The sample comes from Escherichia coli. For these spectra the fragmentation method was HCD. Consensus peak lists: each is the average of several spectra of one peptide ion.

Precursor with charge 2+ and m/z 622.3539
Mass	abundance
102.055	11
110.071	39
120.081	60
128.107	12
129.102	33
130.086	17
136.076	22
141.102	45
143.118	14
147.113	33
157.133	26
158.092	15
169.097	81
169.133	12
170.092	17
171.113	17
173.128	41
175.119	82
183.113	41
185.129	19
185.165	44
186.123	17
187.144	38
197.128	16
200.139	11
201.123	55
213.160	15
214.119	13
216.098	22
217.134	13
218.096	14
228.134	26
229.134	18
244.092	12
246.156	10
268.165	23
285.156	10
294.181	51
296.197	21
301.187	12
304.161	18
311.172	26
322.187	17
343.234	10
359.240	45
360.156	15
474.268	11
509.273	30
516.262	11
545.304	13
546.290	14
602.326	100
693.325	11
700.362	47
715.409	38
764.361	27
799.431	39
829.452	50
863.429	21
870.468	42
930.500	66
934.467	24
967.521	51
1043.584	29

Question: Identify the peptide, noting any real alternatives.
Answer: VTLTNLGADIAR
Posterior probability: 0.99

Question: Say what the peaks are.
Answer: 175.119 y(1) | 246.156 y(2) | 359.240 y(3) | 474.268 y(4) | 545.304 y(5) | 602.326 y(6) | 715.409 y(7) | 829.452 y(8) | 930.500 y(9) | 1043.584 y(10) | 201.123 b(2) | 158.092 y(1)-NH3 | 183.113 b(2)-H2O | 296.197 b(3)-H2O | 173.128 a(2) | 244.092 int. GAD | 285.156 int. NLG

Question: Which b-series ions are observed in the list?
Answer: b2.

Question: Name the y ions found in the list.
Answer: y1, y2, y3, y4, y5, y6, y7, y8, y9 and y10.